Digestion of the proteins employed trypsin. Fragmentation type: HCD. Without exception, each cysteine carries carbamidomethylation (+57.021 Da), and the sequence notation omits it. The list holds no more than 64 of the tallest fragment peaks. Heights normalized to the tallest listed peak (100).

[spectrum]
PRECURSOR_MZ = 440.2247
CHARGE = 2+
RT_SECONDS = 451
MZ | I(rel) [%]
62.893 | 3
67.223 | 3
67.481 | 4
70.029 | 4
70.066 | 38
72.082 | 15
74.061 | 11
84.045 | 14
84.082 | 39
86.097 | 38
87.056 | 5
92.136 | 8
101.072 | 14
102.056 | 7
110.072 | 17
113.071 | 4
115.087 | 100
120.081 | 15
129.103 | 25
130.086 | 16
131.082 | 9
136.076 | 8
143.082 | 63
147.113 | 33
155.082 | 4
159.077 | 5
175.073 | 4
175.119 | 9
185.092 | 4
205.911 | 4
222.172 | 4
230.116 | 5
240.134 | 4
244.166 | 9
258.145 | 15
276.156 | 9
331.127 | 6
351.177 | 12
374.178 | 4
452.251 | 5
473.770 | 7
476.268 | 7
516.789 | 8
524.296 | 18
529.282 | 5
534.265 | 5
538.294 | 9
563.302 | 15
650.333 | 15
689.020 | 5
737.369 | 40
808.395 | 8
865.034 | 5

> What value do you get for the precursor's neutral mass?
878.435 Da. Working: subtract the proton mass 1.00728 from the m/z, then multiply by 2.

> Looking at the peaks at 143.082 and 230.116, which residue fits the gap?
A gap of 87.034 fits serine (S), residue mass 87.032.

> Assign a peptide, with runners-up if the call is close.
AASSSSLEK
Conf.: very strong

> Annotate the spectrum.
  84.045 immonium E-18
  84.082 immonium K-17
  86.097 immonium L/I
  102.056 immonium E
  115.087 a2
  129.103 y1-18
  130.086 y1-17
  131.082 AS-28 internal
  143.082 b2
  147.113 y1
  159.077 AS internal
  175.073 SS internal
  230.116 b3
  258.145 y2-18
  276.156 y2
  476.268 y4
  563.302 y5
  650.333 y6
  737.369 y7
  808.395 y8

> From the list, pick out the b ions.
b2 and b3.

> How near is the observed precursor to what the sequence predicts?
+0.4 ppm, based on a calculated m/z of 440.2245.

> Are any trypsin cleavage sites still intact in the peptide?
It has none.

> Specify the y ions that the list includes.
y1, y2, y4, y5, y6, y7 and y8.